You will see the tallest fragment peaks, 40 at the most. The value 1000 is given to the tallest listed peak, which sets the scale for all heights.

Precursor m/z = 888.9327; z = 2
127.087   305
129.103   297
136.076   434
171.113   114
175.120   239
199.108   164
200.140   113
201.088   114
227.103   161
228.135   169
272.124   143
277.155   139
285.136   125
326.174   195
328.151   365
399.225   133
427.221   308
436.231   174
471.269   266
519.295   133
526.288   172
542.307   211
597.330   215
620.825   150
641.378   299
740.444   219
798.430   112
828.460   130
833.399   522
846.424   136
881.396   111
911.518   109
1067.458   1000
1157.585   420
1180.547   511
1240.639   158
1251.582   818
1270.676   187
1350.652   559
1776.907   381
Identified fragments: y1 = 175.120, y3 = 436.231, y7 = 881.396, y9 = 1067.458, y10 = 1180.547, y11 = 1251.582, y12 = 1350.652, b2 = 199.108, b3 = 328.151, b4 = 427.221, b5 = 526.288, b6 = 597.330, a2 = 171.113, a4 = 399.225, internal-PE = 227.103, internal-PEV = 326.174
Proposed peptides:
1. TPEVVAIGEC[Carbamidomethyl]GLDFNR | 0.99
Modifications: carbamidomethylation on C10
Elemental formula: C76H121N21O26S
Theoretical neutral mass: 1775.8512 Da
Mass error: -0.2 ppm
Explained intensity: 50%
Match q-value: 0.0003

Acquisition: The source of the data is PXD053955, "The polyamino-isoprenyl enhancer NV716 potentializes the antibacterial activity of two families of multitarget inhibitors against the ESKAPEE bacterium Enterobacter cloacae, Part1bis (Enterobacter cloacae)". The sample originates from Enterobacter cloacae. Recorded for this sample: strain: ATCC 23355; material: cell lysate; extract: streptavidin enrichment of click-labelled proteins. The protease used was trypsin. The instrument used was Q Exactive Plus. Peaks come from MaxQuant's processed lists, in which most multiply charged fragments are given as 1+.